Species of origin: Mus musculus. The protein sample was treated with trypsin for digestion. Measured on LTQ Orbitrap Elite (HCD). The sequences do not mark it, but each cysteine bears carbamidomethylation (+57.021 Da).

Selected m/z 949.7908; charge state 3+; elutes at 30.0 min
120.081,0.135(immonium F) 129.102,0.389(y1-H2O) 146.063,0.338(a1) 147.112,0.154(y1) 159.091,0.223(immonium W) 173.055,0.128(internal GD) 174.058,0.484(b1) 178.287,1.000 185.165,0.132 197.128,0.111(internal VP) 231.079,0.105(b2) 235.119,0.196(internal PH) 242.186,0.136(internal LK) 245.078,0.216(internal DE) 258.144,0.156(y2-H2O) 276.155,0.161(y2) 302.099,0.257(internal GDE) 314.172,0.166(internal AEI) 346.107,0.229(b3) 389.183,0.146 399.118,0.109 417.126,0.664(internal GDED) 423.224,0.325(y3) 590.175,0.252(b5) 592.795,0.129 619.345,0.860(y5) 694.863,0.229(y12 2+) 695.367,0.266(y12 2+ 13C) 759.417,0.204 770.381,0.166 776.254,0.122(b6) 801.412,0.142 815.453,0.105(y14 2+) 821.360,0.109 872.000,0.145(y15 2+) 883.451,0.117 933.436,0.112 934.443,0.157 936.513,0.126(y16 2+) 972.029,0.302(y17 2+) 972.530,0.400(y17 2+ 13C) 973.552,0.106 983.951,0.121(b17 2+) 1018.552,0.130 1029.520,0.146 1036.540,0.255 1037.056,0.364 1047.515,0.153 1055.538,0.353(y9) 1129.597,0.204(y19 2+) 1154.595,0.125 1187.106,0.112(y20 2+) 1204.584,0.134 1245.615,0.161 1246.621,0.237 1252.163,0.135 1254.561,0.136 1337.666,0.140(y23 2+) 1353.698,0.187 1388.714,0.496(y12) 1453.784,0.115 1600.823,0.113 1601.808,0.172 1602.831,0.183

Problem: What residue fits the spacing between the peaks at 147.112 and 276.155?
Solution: The observed gap, 129.043, agrees with the residue mass of glutamate (E), 129.043.

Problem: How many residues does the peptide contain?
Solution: It contains 24 residues.

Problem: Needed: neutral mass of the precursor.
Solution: 2846.351 Da; that is (m/z − 1.00728) times 3.

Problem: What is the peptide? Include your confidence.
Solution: (+42.01)-MGDEDWEAEILKPHVSSYVPVFEK (confidence 99%)